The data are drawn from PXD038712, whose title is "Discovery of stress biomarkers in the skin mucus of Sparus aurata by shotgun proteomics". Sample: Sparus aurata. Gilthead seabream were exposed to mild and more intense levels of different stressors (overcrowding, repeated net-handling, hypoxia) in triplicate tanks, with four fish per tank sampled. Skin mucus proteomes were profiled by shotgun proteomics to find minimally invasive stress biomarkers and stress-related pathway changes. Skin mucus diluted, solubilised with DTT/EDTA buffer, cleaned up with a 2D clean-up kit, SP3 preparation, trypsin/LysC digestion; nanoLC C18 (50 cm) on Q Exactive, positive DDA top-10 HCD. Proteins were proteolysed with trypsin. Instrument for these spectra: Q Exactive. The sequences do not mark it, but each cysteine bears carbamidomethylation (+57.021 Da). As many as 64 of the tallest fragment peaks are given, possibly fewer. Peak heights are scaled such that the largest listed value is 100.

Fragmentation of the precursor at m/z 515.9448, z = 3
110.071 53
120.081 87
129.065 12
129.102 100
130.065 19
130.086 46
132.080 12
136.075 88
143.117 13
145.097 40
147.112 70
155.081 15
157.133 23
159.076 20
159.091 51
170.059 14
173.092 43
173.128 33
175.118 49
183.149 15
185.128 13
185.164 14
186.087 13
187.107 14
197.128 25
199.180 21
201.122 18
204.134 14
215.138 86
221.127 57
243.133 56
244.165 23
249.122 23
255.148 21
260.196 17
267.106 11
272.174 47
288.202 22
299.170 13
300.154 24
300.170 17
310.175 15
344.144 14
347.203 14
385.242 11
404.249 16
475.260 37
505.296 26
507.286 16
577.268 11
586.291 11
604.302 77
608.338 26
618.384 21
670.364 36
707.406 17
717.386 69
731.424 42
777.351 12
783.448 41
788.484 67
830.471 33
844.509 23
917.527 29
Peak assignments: 145.097 a(2), 155.081 b(2)-H2O, 173.092 b(2), 175.118 y(1), 244.165 a(3), 347.203 y(3), 475.260 y(4), 586.291 y(5)-H2O, 604.302 y(5), 717.386 y(6), 830.471 y(7)
Interpretation: TAVSASAQLLEQTAR (confidence 99%)
PTMs: none
Chemical formula: C64H112N20O24
Intensity explained: 20%
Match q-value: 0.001
Source protein: Dynactin subunit 1 (DCTN1, A0A671VPS1)
Location: 1160-1174
Precursor neutral mass: 1544.813 Da